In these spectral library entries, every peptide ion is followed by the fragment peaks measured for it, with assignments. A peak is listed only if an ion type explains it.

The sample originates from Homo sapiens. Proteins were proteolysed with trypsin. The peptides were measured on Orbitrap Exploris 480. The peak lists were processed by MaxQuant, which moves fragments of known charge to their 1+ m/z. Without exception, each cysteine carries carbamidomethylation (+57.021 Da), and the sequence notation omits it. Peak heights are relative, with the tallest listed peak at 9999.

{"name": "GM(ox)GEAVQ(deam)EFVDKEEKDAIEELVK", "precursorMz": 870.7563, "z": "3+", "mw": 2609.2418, "mz": [1204.101, 1025.517, 205.064, 1203.602, 1110.568, 1075.051, 961.494, 363.131, 258.108, 849.423, 262.085, 246.181, 896.973, 916.501, 716.391, 1016.511, 359.265, 960.994, 398.167, 259.092, 773.405, 801.473, 327.130, 715.888, 187.071, 391.128, 488.308, 896.477, 865.084, 1302.679, 617.351, 497.235], "intensity": [9999, 6215, 6127, 5517, 4987, 3977, 3208, 3112, 3100, 2807, 2793, 2405, 2325, 2090, 1865, 1858, 1797, 1784, 1670, 1584, 1535, 1507, 1503, 1435, 1428, 1422, 1389, 1349, 1252, 1232, 1219, 1154], "ion": ["y21²⁺ 13C", "y17²⁺", "b2", "y21²⁺", "y19²⁺", "y18²⁺", "y16²⁺ 13C", "a4", "int. GEA", "parent-CH4SO³⁺", "b3", "y2", "y15²⁺ 13C", "y8", "y12²⁺ 13C", "y17-H2O²⁺", "y3", "y16²⁺", "b5-CH4SO", "int. Q(deam)E", "y13²⁺", "y7", "b4-CH4SO", "y12²⁺", "int. GE", "b4", "y4", "y15²⁺", "parent-NH3³⁺", "y11", "y5", "b6-CH4SO"]}
Probability: 95%